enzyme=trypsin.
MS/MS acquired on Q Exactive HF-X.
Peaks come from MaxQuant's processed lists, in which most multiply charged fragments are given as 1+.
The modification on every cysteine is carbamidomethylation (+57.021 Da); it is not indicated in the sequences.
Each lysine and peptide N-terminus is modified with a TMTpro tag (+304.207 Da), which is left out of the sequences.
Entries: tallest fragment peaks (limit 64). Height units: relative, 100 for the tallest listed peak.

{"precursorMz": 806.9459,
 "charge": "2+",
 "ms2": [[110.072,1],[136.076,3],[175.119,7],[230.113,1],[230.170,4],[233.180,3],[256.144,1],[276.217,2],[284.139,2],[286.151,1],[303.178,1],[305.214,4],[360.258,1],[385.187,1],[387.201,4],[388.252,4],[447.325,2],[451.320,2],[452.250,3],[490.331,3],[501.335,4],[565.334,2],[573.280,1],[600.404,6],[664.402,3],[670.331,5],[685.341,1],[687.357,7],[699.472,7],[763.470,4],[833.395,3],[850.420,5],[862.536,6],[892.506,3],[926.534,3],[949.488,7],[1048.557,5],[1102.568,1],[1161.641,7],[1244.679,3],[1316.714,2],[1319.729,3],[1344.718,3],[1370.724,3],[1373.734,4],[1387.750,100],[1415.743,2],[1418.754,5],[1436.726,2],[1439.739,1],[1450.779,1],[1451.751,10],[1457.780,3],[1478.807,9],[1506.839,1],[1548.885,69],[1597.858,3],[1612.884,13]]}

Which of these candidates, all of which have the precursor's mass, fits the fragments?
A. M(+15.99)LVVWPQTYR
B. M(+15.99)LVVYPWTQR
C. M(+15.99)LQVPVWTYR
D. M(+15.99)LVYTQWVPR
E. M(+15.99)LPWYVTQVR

Select B (M(+15.99)LVVYPWTQR). Series b and y, matched ions: 9 for A, 12 for B, 5 for C, 7 for D and 5 for E.

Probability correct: 99%
Peaks accounted for:
136.076,immonium Y
175.119,y1
286.151,y2-NH3
303.178,y2
305.214,intact tag
387.201,y3-NH3
452.250,b1
501.335,b2-CH4SO
565.334,b2
573.280,y4-NH3
600.404,b3-CH4SO
664.402,b3
670.331,y5-NH3
687.357,y5
699.472,b4-CH4SO
763.470,b4
833.395,y6-NH3
850.420,y6
862.536,b5-CH4SO
926.534,b5
949.488,y7
1048.557,y8
1161.641,y9
1612.884,precursor